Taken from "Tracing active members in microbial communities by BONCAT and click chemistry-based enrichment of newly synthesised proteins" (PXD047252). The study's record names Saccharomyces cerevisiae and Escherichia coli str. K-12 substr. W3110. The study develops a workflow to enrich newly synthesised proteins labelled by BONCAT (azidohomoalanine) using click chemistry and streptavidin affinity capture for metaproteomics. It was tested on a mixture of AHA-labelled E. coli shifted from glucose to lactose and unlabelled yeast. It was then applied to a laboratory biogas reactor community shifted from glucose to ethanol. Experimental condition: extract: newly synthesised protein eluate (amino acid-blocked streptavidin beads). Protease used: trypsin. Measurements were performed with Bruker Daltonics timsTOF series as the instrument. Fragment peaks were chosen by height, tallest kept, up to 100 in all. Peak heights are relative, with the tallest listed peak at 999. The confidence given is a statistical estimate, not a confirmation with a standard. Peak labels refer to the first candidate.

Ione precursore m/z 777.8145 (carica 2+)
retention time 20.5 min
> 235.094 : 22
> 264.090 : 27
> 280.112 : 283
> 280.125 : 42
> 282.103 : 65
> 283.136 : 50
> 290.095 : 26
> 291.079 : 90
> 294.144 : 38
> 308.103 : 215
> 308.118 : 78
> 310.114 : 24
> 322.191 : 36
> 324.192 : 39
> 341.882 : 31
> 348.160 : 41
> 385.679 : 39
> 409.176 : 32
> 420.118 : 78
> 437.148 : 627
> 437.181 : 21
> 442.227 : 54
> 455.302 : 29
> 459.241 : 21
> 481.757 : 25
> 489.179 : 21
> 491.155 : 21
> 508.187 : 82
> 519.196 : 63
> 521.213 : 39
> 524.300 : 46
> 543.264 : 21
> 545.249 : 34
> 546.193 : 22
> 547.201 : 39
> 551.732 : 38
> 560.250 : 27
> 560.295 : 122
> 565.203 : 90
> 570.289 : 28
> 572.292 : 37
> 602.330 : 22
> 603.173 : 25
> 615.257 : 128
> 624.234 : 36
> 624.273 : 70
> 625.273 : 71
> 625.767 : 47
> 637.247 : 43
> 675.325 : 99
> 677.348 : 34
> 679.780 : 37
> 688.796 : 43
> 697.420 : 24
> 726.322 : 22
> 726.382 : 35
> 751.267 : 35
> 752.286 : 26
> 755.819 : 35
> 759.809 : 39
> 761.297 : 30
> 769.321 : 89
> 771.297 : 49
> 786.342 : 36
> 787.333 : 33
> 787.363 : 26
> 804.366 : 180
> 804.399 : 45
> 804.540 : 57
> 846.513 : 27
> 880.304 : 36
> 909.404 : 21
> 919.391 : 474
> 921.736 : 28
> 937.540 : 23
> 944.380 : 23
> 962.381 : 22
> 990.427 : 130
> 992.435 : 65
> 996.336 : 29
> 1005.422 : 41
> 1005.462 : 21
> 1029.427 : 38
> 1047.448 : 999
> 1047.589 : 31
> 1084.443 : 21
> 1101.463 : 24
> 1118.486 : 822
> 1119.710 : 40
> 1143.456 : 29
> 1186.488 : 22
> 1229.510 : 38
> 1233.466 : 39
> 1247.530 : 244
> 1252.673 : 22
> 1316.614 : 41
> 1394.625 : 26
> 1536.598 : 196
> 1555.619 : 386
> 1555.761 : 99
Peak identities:
y2 +FR: 322.191
y3 +H: 459.241
y4 +T: 560.295
y5 +D: 675.325
y6 +E: 804.366
y7 +D: 919.391
y8 +A: 990.427
y9 +G: 1047.448
y10 +A: 1118.486
y11 +E: 1247.530
y11(2+): 624.273
b2 +C[Carbamidomethyl]F: 308.103
b3 +E: 437.148
b4 +A: 508.187
b5 +G: 565.203
b7 +AD: 751.267
b8 +E: 880.304
b11 +DTH: 1233.466
y3-NH3: 442.227
y4-NH3: 543.264
y6-H2O: 786.342
y6-NH3: 787.333
y9-H2O: 1029.427
y10-NH3: 1101.463
y11-H2O: 1229.510
y11-H2O(2+): 615.257
y12-H2O(2+): 688.796
b2-H2O: 290.095
b5-H2O: 547.201
a2: 280.112
Matches:
1) C[Carbamidomethyl]FEAGADEDTHFR [99%]
Modifications: carbamidomethylation on C1 | Mass error: -3.9 ppm | Share of listed intensity explained: 62% | Bonds covered: 10 of 12 | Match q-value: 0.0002 | Taxon: Escherichia coli | Termini: one end was not made by the enzyme | Order not fixed by the main ion series: C1-F2, F12-R13